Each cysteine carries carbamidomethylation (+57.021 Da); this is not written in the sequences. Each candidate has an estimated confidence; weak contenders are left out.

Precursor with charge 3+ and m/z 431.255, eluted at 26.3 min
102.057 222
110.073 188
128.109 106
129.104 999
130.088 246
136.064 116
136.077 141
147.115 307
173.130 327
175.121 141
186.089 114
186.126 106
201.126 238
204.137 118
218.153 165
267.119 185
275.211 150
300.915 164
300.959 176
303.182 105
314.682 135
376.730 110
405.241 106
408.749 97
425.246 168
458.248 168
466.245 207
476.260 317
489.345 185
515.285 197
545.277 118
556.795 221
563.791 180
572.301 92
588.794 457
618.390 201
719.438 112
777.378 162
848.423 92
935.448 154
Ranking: {"KM(+15.99)LSPTETLKK": "very high"}
Chemical formula: C56H102N14O18S
Bond coverage: 6 of 10
Interpreted peaks: imm(E) (102.057); y1-H2O (129.104); y1-NH3 (130.088); y1 (147.115); y2 (275.211); y7 2+ (408.749); precursor-H2O 3+ (425.246); b4-H2O (458.248); b4 (476.260); y4 (489.345); y5 (618.390); y6 (719.438)

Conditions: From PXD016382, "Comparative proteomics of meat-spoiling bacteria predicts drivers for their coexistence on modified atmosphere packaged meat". Sample details: material: bacterial cells; medium: meat simulation medium; time: exponential growth phase. The protease here was trypsin. Instrument: Q Exactive HF-X, HCD.